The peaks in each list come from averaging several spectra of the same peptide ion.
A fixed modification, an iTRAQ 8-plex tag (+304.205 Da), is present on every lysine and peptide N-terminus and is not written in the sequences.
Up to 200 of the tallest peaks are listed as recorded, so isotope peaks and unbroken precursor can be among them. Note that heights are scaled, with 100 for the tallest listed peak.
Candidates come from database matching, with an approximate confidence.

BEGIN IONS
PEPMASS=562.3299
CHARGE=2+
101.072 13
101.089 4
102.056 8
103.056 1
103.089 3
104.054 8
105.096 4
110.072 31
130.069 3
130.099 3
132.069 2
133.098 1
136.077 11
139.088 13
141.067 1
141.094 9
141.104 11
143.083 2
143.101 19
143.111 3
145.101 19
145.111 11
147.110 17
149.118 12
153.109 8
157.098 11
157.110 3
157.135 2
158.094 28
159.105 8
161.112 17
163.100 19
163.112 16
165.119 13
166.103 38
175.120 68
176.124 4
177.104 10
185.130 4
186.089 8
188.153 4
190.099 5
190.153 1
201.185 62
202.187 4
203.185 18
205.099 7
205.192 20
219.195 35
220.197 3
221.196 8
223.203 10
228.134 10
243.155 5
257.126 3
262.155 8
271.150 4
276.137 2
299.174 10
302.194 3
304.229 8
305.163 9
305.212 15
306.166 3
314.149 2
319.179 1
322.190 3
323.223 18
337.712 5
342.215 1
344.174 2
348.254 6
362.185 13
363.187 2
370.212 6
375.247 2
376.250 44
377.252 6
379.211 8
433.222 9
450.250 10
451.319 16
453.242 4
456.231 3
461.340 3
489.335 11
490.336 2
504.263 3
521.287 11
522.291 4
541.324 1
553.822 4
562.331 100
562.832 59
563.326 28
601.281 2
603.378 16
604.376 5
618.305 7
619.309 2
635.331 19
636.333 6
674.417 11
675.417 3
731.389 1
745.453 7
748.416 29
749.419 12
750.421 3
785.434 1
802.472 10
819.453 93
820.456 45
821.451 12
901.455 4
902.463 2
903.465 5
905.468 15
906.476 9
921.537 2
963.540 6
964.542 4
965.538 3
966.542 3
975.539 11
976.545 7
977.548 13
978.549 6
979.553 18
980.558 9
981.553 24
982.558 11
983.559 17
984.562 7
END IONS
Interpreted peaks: 157.110 (y1-H2O); 158.094 (y1-NH3); 175.120 (y1); 176.124 (y1 M+1); 257.126 (int NAA); 276.137 (int AGF); 299.174 (int LNA); 305.163 (y2-NH3); 305.212 (whole tag); 306.166 (y2-NH3 M+1); 314.149 (int NAAG); 322.190 (y2); 348.254 (a1); 362.185 (y3-NH3); 363.187 (y3-NH3 M+1); 370.212 (int LNAA); 376.250 (b1); 377.252 (b1 M+1); 379.211 (y3); 433.222 (y4-NH3); 450.250 (y4); 461.340 (a2); 489.335 (b2); 490.336 (b2 M+1); 504.263 (y5-NH3); 521.287 (y5); 522.291 (y5 M+1); 553.822 (p-NH3++); 562.331 (p++); 562.832 (p++ M+1); 563.326 (p++ M+2); 603.378 (b3); 604.376 (b3 M+1); 618.305 (y6-NH3); 619.309 (y6-NH3 M+1); 635.331 (y6); 636.333 (y6 M+1); 674.417 (b4); 675.417 (b4 M+1); 731.389 (y7-NH3); 745.453 (b5); 748.416 (y7); 749.419 (y7 M+1); 750.421 (y7 M+2); 802.472 (b6)
Rank 1: ALNAAGFR
ID confidence: confident, 99%
Could also be: none found
Share of listed intensity explained: 39% | Backbone bonds with an ion: 7 of 7 | Protein: Small ribosomal subunit protein uS11 (rpsK, P0A7R9) | Species: Escherichia coli | Order not shown by the fragments: none

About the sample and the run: The sample originates from Escherichia coli. Fragmentation mode: HCD.